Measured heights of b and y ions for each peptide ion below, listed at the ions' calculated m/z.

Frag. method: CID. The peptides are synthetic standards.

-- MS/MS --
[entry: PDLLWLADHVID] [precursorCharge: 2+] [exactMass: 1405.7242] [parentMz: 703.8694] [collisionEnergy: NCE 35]
Product m/z rel. int.   assignment
===================================
213.087     5           b2
247.129     5           y2
326.171     12          b3
439.255     10          b4
483.256     5           y4
484.745     2           y8(2+)
531.274     38          b9(2+)
580.809     100         b10(2+)
597.830     8           y10(2+)
598.283     15          y5
625.334     29          b5
637.351     83          b11(2+)
655.343     7           y11(2+)
669.320     29          y6
738.419     17          b6
782.404     22          y7
809.456     9           b7
924.483     6           b8
968.484     30          y8
1061.542    12          b9
1081.568    6           y9
1160.610    52          b10
1194.652    3           y10
1273.694    1           b11

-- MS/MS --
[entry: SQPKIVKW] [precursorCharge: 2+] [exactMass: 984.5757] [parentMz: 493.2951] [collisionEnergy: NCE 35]
Product m/z rel. int.   assignment
===================================
205.097     15          y1
216.098     35          b2
333.192     9           y2
385.750     33          y6(2+)
391.250     3           b7(2+)
432.261     4           y3
441.246     4           b4
449.779     2           y7(2+)
545.345     5           y4
554.330     7           b5
653.398     16          b6
673.440     2           y5
770.492     100         y6
781.493     24          b7

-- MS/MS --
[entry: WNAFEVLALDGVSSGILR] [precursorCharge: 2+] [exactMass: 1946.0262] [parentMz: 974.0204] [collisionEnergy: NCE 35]
Product m/z rel. int.   assignment
===================================
288.203     1           y2
301.130     3           b2
372.167     3           b3
458.309     5           y4
508.790     1           y10(2+)
544.309     2           y11(2+)
545.341     6           y5
632.373     26          y6
648.278     3           b5
650.385     1           y13(2+)
714.906     2           y14(2+)
731.441     12          y7
747.346     8           b6
788.462     18          y8
823.959     6           y16(2+)
860.430     17          b7
880.981     2           y17(2+)
903.489     100         y9
931.467     27          b8
1016.573    56          y10
1044.551    29          b9
1087.611    48          y11
1159.578    6           b10
1200.695    37          y12
1216.600    7           b11
1299.763    14          y13
1315.668    11          b12
1402.700    4           b13
1428.806    8           y14
1489.732    4           b14
1575.874    4           y15
1646.911    4           y16
1659.838    2           b16
1772.922    3           b17

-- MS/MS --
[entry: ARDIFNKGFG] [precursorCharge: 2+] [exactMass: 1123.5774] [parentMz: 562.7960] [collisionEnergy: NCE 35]
Product m/z rel. int.   assignment
===================================
223.108     15          y2
228.146     13          b2
280.129     7           y3
335.171     2           y6(2+)
343.172     35          b3
391.713     2           y7(2+)
408.224     30          y4
423.235     48          b7(2+)
449.227     81          y8(2+)
451.746     100         b8(2+)
456.257     59          b4
522.267     17          y5
525.280     98          b9(2+)
527.277     11          y9(2+)
603.325     87          b5
669.336     13          y6
717.368     93          b6
782.420     15          y7
845.463     91          b7
897.446     15          y8
902.484     17          b8

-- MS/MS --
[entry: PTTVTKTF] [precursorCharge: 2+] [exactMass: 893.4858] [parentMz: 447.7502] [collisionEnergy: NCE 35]
Product m/z rel. int.   assignment
===================================
166.086     21          y1
199.108     37          b2
248.642     12          y4(2+)
267.134     25          y2
300.155     8           b3
348.700     3           y6(2+)
365.211     16          b7(2+)
395.229     11          y3
399.224     13          b4
496.277     30          y4
500.271     8           b5
595.345     24          y5
628.366     30          b6
696.393     100         y6
729.414     11          b7
797.440     23          y7

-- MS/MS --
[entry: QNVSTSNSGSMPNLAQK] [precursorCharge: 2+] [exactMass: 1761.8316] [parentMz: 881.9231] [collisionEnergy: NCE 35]
Product m/z rel. int.   assignment
===================================
275.171     2           y2
342.177     5           b3
346.208     8           y3
429.209     3           b4
459.293     5           y4
530.257     2           b5
573.336     2           y5
617.289     3           b6
667.822     8           y13(2+)
670.388     100         y6
711.338     8           y14(2+)
731.332     4           b7
760.872     9           y15(2+)
801.429     30          y7
817.894     19          y16(2+)
818.364     11          b8
875.385     1           b9
888.461     4           y8
945.482     28          y9
962.417     3           b10
1032.514    24          y10
1093.458    16          b11
1146.557    17          y11
1233.589    23          y12
1304.554    2           b13
1334.637    14          y13
1417.638    6           b14
1421.669    25          y14
1488.675    4           b15
1520.737    5           y15
1616.733    4           b16

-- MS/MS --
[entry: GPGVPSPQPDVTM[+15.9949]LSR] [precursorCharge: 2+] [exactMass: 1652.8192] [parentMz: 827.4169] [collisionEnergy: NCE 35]
Product m/z rel. int.   assignment
===================================
311.171     12          b4
467.737     3           y8(2+)
495.256     5           b6
580.292     41          y10(2+)
623.318     8           y5
672.335     100         y12(2+)
720.367     7           b8
721.869     6           y13(2+)
722.387     7           y6
750.380     2           y14(2+)
798.906     7           y15(2+)
932.447     5           b10
934.466     33          y8
1031.516    3           b11
1062.525    2           y9
1159.578    22          y10
1246.610    3           y11
1279.599    14          b13
1343.662    96          y12

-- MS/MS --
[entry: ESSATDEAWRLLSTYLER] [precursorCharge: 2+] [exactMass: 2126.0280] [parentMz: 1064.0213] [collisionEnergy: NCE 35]
Product m/z rel. int.   assignment
===================================
417.246     2           y3
575.833     4           y9(2+)
580.309     4           y4
668.872     4           y10(2+)
681.357     6           y5
704.391     17          y11(2+)
768.389     100         y6
826.426     6           y13(2+)
876.949     4           y14(2+)
881.473     15          y7
912.468     6           y15(2+)
955.984     15          y16(2+)
976.965     2           b17(2+)
977.385     4           b9
994.557     21          y8
999.500     62          y17(2+)
1133.486    15          b10
1246.570    2           b11
1359.654    8           b12
1446.686    2           b13
1547.734    4           b14
1823.881    2           b16
1952.924    10          b17

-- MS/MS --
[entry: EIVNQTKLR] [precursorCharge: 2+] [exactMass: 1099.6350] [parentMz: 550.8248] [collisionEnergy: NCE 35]
Product m/z rel. int.   assignment
===================================
175.119     8           y1
243.134     12          b2
288.203     12          y2
380.227     16          y6(2+)
416.298     8           y3
429.761     72          y7(2+)
486.303     32          y8(2+)
517.346     24          y4
645.404     12          y5
759.447     32          y6
858.516     100         y7
926.531     8           b8

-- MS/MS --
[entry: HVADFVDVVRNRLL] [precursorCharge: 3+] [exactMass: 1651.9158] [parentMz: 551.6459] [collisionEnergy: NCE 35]
Product m/z rel. int.   assignment
===================================
237.135     9           b2
308.172     2           b3
435.288     12          y7(2+)
542.335     4           y9(2+)
615.870     5           y10(2+)
673.383     7           y11(2+)
708.902     100         y12(2+)
761.418     1           b13(2+)
784.362     2           b7